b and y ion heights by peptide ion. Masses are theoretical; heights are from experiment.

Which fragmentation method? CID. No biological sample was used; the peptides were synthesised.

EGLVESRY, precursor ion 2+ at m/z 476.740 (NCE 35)
182.081 0.060 y1+
187.071 0.040 b2+
300.155 0.100 b3+
327.166 0.070 y5++
338.182 0.060 y2+
383.708 0.070 y6++
386.203 0.020 b7++
399.224 0.080 b4+
425.214 0.570 y3+
528.266 0.030 b5+
554.257 1.000 y4+
653.325 0.280 y5+
766.409 0.020 y6+
771.400 0.030 b7+

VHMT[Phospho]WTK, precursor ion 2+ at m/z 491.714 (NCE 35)
147.113 0.060 y1+
237.135 1.000 b2+
248.160 0.060 y2+
368.175 0.210 b3+
373.651 0.100 y5++
418.662 0.030 b6++
434.240 0.380 y3+
442.180 0.020 y6++
549.189 0.060 b4+
615.254 0.090 y4+
735.268 0.030 b5+
746.294 0.870 y5+
836.316 0.100 b6+
883.353 0.030 y6+

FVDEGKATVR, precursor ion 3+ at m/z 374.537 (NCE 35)
175.119 0.020 y1+
247.144 0.080 b2+
316.198 0.130 y6++
362.171 0.030 b3+
380.719 0.030 y7++
438.233 1.000 y8++
446.272 0.040 y4+
487.767 0.160 y9++
491.214 0.020 b4+

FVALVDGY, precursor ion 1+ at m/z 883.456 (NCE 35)
247.144 0.010 b2+
318.181 0.330 b3+
354.130 0.060 y3+
431.265 0.740 b4+
453.198 0.140 y4+
530.334 1.000 b5+
566.282 0.310 y5+
637.319 0.380 y6+
645.361 0.690 b6+
702.382 0.500 b7+

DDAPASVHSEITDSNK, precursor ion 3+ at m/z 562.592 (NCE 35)
231.061 0.090 b2+
302.098 0.100 b3+
505.215 0.010 b10++
515.744 0.020 y9++
608.794 0.030 y11++
644.312 0.100 y12++
692.839 1.000 y13++
728.357 0.300 y14++

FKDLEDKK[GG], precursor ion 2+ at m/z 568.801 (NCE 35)
261.156 0.060 y1+
276.171 0.210 b2+
373.706 0.030 y5++
389.251 1.000 y2+
391.198 0.100 b3+
495.267 0.290 y7++
504.282 0.370 b4+
633.324 0.310 b5+
746.404 0.250 y5+
748.351 0.820 b6+
861.431 0.910 y6+
989.526 0.020 y7+

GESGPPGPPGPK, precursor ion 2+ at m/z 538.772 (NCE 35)
187.071 0.090 b2+
244.166 0.020 y2+
274.103 0.060 b3+
301.187 0.030 y3+
325.187 0.030 y7++
331.125 0.080 b4+
373.713 1.000 y8++
398.240 0.030 y4+
402.224 0.130 y9++
428.178 0.160 b5+
445.740 0.850 y10++
495.293 0.120 y5+
510.261 0.040 y11++
525.230 0.060 b6+
552.314 0.130 y6+
582.252 0.050 b7+
649.367 0.310 y7+
679.305 0.020 b8+
746.420 0.540 y8+
776.357 0.020 b9+
803.441 0.230 y9+
833.379 0.030 b10+
890.473 0.210 y10+
930.432 0.070 b11+

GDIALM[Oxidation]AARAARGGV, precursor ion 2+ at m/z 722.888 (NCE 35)
286.140 0.020 b3+
357.177 0.020 b4+
388.230 0.020 y4+
458.239 0.010 b9++
459.267 0.020 y5+
470.261 0.020 b5+
530.305 0.041 y6+
544.803 0.020 y11++
580.322 0.020 y12++
607.327 0.102 b12++
635.838 0.020 b13++
636.864 1.000 y13++
664.349 0.041 b14++
686.406 0.010 y7+
694.377 0.020 y14++
915.472 0.020 b9+
1057.546 0.020 b11+

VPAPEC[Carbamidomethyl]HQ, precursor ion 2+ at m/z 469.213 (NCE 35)
147.076 0.040 y1+
197.128 0.090 b2+
268.166 0.100 b3+
284.135 0.010 y2+
335.634 0.090 y5++
371.153 0.150 y6++
396.179 0.040 b7++
419.679 1.000 y7++
444.166 0.060 y3+
494.261 0.030 b5+
573.209 0.030 y4+
654.292 0.010 b6+
670.261 0.360 y5+
741.298 0.200 y6+
791.350 0.110 b7+
838.351 0.040 y7+

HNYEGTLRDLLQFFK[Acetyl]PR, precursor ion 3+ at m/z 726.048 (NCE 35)
252.109 0.070 b2+
272.172 0.020 y2+
415.172 0.020 b3+
442.277 0.020 y3+
486.238 0.010 b8++
543.752 0.030 b9++
544.215 0.060 b4+
589.346 0.060 y4+
600.294 0.030 b10++
656.836 0.080 b11++
681.388 0.020 y10++
736.414 0.070 y5+
737.930 0.040 y11++
788.454 0.020 y12++
794.399 0.050 b13++
816.965 0.240 y13++
864.473 0.080 y6+
867.934 0.010 b14++
881.486 0.280 y14++
952.986 0.040 b15++
963.018 1.000 y15++
977.557 0.020 y7+
1020.039 0.880 y16++
1090.641 0.030 y8+